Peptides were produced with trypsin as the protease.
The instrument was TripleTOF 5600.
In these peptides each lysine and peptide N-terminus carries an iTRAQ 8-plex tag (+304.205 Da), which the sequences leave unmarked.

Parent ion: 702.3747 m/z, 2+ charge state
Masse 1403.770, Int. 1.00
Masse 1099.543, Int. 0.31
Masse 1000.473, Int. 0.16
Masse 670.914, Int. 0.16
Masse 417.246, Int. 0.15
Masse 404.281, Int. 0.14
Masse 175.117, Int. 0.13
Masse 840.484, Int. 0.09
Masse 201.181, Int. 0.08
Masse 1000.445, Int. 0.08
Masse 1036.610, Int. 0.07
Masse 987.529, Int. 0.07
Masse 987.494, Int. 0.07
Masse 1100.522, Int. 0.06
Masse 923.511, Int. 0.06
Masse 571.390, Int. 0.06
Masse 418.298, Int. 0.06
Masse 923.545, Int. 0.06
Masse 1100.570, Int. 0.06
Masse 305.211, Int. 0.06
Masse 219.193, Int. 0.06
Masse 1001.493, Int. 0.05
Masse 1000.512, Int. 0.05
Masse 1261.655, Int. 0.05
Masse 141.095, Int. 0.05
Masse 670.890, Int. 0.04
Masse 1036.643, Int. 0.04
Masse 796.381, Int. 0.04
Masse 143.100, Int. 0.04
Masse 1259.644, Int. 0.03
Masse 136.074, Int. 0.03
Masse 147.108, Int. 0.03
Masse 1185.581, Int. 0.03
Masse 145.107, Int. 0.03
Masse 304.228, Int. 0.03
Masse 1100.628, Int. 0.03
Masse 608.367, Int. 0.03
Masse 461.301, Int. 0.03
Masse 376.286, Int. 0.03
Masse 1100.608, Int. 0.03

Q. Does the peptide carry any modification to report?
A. Modifications to report: none.

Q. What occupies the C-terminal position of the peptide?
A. The residue is arginine (R).

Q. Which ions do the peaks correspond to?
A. imm(Y) 136.074; y1 175.117; whole tag 305.211; a1 376.286; b1 404.281; y3 417.246; b2 461.301; b3 608.367; y6 796.381; b6 987.494; y8 1000.473; b7 1100.608

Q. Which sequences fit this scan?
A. {"VGFYTDLER": "99%"}

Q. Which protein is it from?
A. Ferredoxin-NADP reductase (TEU_00400, A0A097QR08), residues 266 to 274.

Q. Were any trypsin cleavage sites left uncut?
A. None were missed.